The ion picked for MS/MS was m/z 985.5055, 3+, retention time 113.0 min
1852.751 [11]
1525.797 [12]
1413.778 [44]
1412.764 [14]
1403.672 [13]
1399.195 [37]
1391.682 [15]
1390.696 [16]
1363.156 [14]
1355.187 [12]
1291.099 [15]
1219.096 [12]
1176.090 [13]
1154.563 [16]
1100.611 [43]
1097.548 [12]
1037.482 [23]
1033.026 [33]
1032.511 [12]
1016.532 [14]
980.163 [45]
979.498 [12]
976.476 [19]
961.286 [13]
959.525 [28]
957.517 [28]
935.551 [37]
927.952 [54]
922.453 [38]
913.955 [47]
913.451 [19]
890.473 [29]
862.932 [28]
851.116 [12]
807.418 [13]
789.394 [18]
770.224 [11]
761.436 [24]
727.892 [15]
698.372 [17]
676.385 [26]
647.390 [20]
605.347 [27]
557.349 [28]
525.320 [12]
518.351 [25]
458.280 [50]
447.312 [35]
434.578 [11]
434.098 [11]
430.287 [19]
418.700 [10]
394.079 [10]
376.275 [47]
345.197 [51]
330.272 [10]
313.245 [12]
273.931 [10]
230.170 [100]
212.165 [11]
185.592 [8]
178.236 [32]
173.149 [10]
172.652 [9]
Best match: [TMT6plex]-DIFAMDDK[TMT6plex]SEN[Deamidated]EPIENEAAK[TMT6plex] (moderate, 65%) or [TMT6plex]-DIFAMDDK[TMT6plex]SENEPIENEAAK[TMT6plex] selected as M+1 (very weak, 15%) or something unlisted (very weak, 20%)
The extra dalton could be deamidation or an isotope peak.
Interpreted peaks under the best match: 230.170 [tag ion]; 927.952 [b12 2+]; 345.197 [b1]; 458.280 [b2]; 376.275 [y1]; 1100.611 [y8]; 922.453 [b6]; 447.312 [y2]; 1033.026 [b14 2+]; 890.473 [y6]; 959.525 [y13 2+]; 605.347 [b3]; 676.385 [b4]; 518.351 [y3]; 761.436 [y5]; 1037.482 [b7]; 647.390 [y4]; 430.287 [a2]; 976.476 [b13 2+]; 1154.563 [b16 2+]; 807.418 [b5]; 1219.096 [b17 2+]; 1097.548 [b15 2+]; 979.498 [prec-H2O 3+]

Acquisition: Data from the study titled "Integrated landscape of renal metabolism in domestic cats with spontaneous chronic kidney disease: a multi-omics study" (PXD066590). Derived from Felis catus. Sample conditions: material: kidney cortex. The proteins underwent trypsin digestion. The mass spectrometer used for acquisition was Orbitrap Fusion Lumos.